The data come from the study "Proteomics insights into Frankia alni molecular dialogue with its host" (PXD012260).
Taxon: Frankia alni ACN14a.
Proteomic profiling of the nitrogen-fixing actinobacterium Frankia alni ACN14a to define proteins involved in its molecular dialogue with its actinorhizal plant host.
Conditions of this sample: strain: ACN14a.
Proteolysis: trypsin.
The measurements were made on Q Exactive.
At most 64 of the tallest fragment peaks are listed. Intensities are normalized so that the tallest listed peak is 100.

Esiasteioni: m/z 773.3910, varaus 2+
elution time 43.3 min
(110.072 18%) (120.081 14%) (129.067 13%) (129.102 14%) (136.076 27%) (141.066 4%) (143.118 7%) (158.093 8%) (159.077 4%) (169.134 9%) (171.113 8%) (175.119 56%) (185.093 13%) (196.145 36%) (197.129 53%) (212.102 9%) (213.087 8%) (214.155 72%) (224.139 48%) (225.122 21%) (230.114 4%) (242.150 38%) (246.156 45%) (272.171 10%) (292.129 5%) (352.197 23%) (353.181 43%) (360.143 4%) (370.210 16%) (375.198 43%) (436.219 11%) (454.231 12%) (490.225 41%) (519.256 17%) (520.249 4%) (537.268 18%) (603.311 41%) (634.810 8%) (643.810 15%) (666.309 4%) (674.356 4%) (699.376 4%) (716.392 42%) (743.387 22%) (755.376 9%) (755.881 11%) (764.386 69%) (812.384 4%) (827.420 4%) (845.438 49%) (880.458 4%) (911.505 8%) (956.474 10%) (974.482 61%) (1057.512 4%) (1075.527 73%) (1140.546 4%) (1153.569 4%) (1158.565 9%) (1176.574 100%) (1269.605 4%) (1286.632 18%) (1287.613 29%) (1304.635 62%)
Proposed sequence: QLQTTEELIDEAR (0.99)
Mods: none
Molecular formula: C64H108N18O26
Calculated monoisotopic mass: 1544.7682 Da
Precursor error: -0.5 ppm
Bond coverage: 11 of 12
Protein match: 3-keto-5-aminohexanoate cleavage enzyme (FRAAL3565, Q0RJV2)
Protein positions: 26-38
Species: Frankia alni
Order not shown by the fragments: Q1-L2
Peaks accounted for: y1-NH3 (158.093) | y1 (175.119) | int(QT-H2O) (212.102) | a2 (214.155) | b2-H2O (224.139) | b2-NH3 (225.122) | int(QT) (230.114) | b2 (242.150) | y2 (246.156) | b3-H2O (352.197) | b3-NH3 (353.181) | int(TEE) (360.143) | b3 (370.210) | y3 (375.198) | b4-NH3 (454.231) | y4 (490.225) | y5 (603.311) | y11-H2O^2 (643.810) | y6 (716.392) | precursor-H2O^2 (764.386) | b7-H2O (812.384) | y7-H2O (827.420) | y7 (845.438) | y8-H2O (956.474) | y8 (974.482) | y9-H2O (1057.512) | y9 (1075.527) | b10-H2O (1153.569) | y10-H2O (1158.565) | y10 (1176.574) | y11-H2O (1286.632) | y11-NH3 (1287.613) | y11 (1304.635)